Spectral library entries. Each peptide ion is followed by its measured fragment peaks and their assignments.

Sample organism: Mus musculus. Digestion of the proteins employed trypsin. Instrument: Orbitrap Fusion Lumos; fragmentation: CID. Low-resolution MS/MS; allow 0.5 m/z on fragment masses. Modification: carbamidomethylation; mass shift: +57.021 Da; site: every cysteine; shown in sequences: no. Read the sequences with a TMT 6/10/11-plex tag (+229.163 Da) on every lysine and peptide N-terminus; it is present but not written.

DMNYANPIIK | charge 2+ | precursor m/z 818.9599
{345.27, 148} b1
{376.35, 490} y1
{476.30, 105} b2
{489.39, 319} y2
{590.25, 221} b3
{699.40, 814} y4
{700.26, 95} y4 13C
{725.25, 199} a4
{753.29, 527} b4
{786.98, 95}
{788.30, 91}
{792.06, 74}
{794.81, 77}
{796.32, 193} a5 or y5-NH3
{797.34, 130}
{798.39, 106}
{801.57, 120}
{802.93, 108}
{807.02, 194}
{808.06, 325}
{810.18, 1000} prec-H2O++
{813.36, 116} y5
{824.51, 146} b5
{884.57, 235} y6
{910.37, 87} a6
{938.35, 767} b6
{939.55, 119}
{1047.50, 130} y7
{1107.67, 84}
{1148.49, 254} b8
{1161.53, 85} y8
{1261.52, 273} b9
{1262.83, 74}
{1292.66, 113} y9
{1407.86, 131}
{1479.02, 137}
{1479.84, 171}
{1480.80, 71}
{1481.84, 142}
{1482.91, 191}
Match probability: 99%

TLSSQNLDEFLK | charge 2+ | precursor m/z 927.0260
{376.26, 214} y1
{489.37, 126} y2
{587.24, 272}
{636.31, 170} y3
{678.24, 120}
{746.32, 122} b5
{747.34, 432}
{748.41, 157}
{765.36, 404} y4
{791.33, 179}
{848.30, 199}
{849.34, 157}
{860.25, 175}
{861.48, 150}
{877.10, 165}
{880.32, 144} y5
{894.57, 124}
{897.66, 153}
{904.85, 152}
{906.46, 266}
{908.81, 201}
{909.52, 130}
{910.90, 131}
{912.22, 465}
{914.89, 165}
{918.13, 1000} prec-H2O++
{944.10, 699}
{993.54, 147} y6
{1061.43, 120}
{1088.50, 564} b8
{1105.35, 159}
{1106.51, 339}
{1107.58, 280} y7
{1183.55, 122}
{1217.55, 167} b9
{1322.69, 142} y9
{1409.69, 176} y10
{1477.79, 257} b11
{1696.01, 308}
{1697.97, 211}
Match probability: 99%